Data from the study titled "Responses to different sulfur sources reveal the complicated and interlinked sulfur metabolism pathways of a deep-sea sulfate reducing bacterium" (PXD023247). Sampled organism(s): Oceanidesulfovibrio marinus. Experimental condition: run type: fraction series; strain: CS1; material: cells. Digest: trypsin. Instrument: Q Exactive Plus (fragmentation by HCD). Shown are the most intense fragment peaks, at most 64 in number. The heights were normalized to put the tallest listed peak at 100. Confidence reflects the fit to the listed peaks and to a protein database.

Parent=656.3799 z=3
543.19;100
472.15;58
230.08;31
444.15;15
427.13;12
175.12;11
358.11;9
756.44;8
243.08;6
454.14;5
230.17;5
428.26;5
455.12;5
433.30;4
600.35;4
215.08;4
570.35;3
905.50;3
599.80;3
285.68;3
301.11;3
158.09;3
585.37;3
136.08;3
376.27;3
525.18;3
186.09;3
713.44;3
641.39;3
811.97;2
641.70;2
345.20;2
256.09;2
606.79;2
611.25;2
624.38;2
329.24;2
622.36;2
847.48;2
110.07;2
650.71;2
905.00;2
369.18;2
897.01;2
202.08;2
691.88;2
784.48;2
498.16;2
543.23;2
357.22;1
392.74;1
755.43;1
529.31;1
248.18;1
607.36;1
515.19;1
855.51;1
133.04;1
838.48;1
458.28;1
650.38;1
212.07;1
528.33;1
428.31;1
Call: [TMT6plex]-DLAALAAQENRPLTVR
Certainty: strong
Mods: a TMT 6/10/11-plex tag on the N-terminus
Chemical formula: C82[13C]4H148N25[15N]O26
Neutral mass: 1966.118 Da
Annotation: y1-NH3 = 158.09 | y1 = 175.12 | cleaved tag = 230.17 | b1 = 345.20 | y3-H2O = 357.22 | y7²⁺ = 428.26 | b2 = 458.28 | b3 = 529.31 | y5 = 585.37 | b4 = 600.35 | precursor-H2O³⁺ = 650.38 | precursor-NH3³⁺ = 650.71 | b11²⁺ = 691.88 | b5 = 713.44 | y14²⁺ = 755.43 | b6 = 784.48 | y15²⁺ = 811.97 | y7-NH3 = 838.48 | b14²⁺ = 847.48 | b7 = 855.51 | b15²⁺ = 897.01